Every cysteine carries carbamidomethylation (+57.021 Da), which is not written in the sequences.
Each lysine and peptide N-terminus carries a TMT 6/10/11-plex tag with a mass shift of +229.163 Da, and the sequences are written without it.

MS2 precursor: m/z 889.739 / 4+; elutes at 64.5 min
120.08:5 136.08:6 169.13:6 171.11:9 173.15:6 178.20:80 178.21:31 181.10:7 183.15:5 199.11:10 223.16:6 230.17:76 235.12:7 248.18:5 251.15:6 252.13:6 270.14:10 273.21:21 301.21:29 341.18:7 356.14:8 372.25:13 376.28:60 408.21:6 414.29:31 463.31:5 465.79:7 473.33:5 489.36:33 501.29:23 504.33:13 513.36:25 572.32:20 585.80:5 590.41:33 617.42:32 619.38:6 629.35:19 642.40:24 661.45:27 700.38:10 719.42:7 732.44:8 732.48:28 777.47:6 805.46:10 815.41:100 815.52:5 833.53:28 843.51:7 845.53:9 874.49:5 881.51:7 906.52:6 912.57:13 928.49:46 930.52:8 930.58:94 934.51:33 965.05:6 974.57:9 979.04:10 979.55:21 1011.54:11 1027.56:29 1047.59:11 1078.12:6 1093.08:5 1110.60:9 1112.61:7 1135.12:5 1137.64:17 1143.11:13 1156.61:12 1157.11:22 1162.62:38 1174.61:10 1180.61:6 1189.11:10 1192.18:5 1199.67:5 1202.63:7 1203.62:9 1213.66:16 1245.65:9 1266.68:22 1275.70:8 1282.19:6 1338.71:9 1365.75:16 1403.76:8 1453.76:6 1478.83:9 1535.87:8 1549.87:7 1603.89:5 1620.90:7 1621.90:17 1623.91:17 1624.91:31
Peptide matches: {"AAEAGADLVM[Oxidation]LDNFKPEELHPTAATLK": "very high, 99%"}
Modifications: oxidation on M10
Chemical formula: C150[13C]12H262N35[15N]3O48S
Monoisotopic mass: 3554.9263 Da
Matched intensity: 51%
Backbone bonds with an ion: 18 of 26
Protein's organism: Mus musculus
Precursor neutral mass: 3554.927 Da
Stretches of unproven order: L11-K15, P16-H20
Labelled peaks: b7+ (815.41); y7+ (930.58); whole tag (230.17); y1+ (376.28); b8+ (928.49); y3+ (590.41); y2+ (489.36); b1+ (301.21); b9+ (1027.56); y5+ (732.48); y6+ (833.53); y4+ (661.45); b3+ (501.29); a1+ (273.21); b4+ (572.32); b5+ (629.35); y7-H2O+ (912.57); b2+ (372.25); b6+ (700.38); b10+ (1174.61); internal PT (199.11); internal PTA (270.14); b10-CH4SO+ (1110.60); b12-CH4SO+ (1338.71); internal PT-CO (171.11); internal PEE (356.14); y12+ (1535.87); internal PTAA (341.18); internal HP (235.12); y7++ (465.79); internal PT-H2O (181.10); internal LH (251.15); internal LH-CO (223.16); internal NFK (619.38); internal PTA-H2O (252.13); y6-H2O+ (815.52); immonium F (120.08)

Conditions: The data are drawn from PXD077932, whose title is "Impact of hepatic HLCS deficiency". Sample species: Mus musculus. Conditions of this sample: run type: fraction series; material: liver; genotype: Hlcs floxed; time: 24 h fasted; tmt mix: eGFP-injected control and iCre-injected Hlcs liver knockout; fraction: 4. Digestion of the proteins employed trypsin. Acquired on Orbitrap Fusion Lumos with HCD.